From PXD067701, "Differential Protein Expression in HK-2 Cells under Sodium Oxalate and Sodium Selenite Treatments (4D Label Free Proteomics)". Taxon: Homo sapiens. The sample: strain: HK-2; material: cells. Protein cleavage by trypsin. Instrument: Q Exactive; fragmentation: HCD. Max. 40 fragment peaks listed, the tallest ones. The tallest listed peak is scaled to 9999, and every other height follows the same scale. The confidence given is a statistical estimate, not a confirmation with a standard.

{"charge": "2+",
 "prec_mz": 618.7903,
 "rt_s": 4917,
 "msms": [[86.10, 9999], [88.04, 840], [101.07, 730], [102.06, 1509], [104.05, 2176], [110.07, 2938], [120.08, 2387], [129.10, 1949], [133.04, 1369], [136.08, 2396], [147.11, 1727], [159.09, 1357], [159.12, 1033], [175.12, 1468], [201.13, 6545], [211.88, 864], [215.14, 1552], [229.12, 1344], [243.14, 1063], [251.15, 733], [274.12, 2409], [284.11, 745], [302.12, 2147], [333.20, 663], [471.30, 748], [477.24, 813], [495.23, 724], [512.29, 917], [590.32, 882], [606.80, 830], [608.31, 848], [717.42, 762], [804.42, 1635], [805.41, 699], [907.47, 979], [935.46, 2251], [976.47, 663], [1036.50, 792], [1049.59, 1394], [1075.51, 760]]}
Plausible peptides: {"DWMDVLSGGEK": "almost certain"}
Elemental formula: C53H81N13O19S
Error: +13.6 ppm
Explained intensity: 56%
Bonds covered: 5 of 10
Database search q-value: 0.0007
Protein: ATP-binding cassette sub-family D member 3 (ABCD3, P28288)
Protein positions: 566-576
Organism: Homo sapiens
Measured neutral mass: 1235.566 Da
Residues the ladder does not order: D1-W2, D4-V5, S7-E10
Peak labels:
147.11	y1
477.24	y5
590.32	y6
804.42	y8
935.46	y9
302.12	b2
129.10	y1-H2O
284.11	b2-H2O
88.04	a1
274.12	a2
201.13	internal-LS
86.10	imm. L/I
102.06	imm. E
104.05	imm. M
159.09	imm. W